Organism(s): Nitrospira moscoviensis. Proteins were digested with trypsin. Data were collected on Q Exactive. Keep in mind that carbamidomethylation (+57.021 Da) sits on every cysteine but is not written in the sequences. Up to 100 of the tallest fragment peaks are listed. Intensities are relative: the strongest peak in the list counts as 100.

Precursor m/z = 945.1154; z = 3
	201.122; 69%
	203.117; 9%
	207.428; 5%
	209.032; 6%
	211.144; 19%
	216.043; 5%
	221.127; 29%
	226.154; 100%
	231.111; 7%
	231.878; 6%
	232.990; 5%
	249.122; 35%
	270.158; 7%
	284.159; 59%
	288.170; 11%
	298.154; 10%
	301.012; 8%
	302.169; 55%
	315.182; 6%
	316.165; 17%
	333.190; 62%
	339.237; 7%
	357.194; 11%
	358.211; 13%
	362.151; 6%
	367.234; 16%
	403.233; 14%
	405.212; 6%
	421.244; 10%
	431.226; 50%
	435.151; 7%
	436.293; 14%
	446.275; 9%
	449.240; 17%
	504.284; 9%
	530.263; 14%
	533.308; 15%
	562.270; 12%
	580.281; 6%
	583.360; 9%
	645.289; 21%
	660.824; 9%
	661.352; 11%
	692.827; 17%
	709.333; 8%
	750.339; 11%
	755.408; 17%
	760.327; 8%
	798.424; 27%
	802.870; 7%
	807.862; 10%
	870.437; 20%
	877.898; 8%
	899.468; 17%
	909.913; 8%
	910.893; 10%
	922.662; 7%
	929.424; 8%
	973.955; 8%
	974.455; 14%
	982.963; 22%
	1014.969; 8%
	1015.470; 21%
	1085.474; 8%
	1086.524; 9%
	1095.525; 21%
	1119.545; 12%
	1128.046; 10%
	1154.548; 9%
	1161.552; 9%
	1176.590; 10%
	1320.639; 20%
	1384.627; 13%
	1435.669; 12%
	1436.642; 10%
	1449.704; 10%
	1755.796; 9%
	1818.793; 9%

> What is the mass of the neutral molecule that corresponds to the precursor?
Take the m/z, subtract 1.00728, multiply what remains by 3, and you get 2832.324 Da.

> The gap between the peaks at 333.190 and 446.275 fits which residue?
Between the peaks lies a gap of 113.085, matching leucine or isoleucine (L/I), for which the residue mass is 113.084.

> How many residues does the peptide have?
Peptide length = 25 residues.

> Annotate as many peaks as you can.
333.190 (y(2) +WK) | 446.275 (y(3) +I) | 533.308 (y(4) +S) | 798.424 (y(6) +HQ) | 899.468 (y(7) +T) | 1384.627 (y(12)) | 692.827 (y(12)^2+) | 750.339 (y(13)^2+ +N[+0.9840]) | 807.862 (y(14)^2+ +D) | 1818.793 (y(16) +FG) | 909.913 (y(16)^2+) | 1014.969 (y(18)^2+ +PI) | 201.122 (b(2) +TV) | 302.169 (b(3) +T) | 449.240 (b(4) +F) | 580.281 (b(5) +M) | 1449.704 (b(13)) | 315.182 (y(2)-18) | 316.165 (y(2)-17) | 1176.590 (y(10)-64) | 1320.639 (y(12)-64) | 660.824 (y(12)-64^2+) | 1435.669 (y(13)-64) | 877.898 (y(16)-64^2+) | 982.963 (y(18)-64^2+) | 284.159 (b(3)-18) | 431.226 (b(4)-18) | 562.270 (b(5)-18) | 421.244 (a(4)) | 211.144 (internal-PI) | 221.127 (internal-TF-28) | 226.154 (internal-PK) | 231.111 (internal-TF-18) | 249.122 (internal-TF) | 339.237 (internal-KPI) | 357.194 (internal-MPK) | 358.211 (internal-PIF) | 435.151 (internal-FGDN[+0.9840]) | 436.293 (internal-PKPI) | 530.263 (internal-PIFGD) | 583.360 (internal-PKPIF) | 645.289 (internal-PIFGDN[+0.9840])

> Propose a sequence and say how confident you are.
#1 TVTFMPKPIFGDN[+0.9840]GSGM[+15.9949]HTHQSIWK - 0.98

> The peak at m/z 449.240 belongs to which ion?
That peak, m/z 449.240, is b(4): the first 4 residues (TVTF), charge 1+.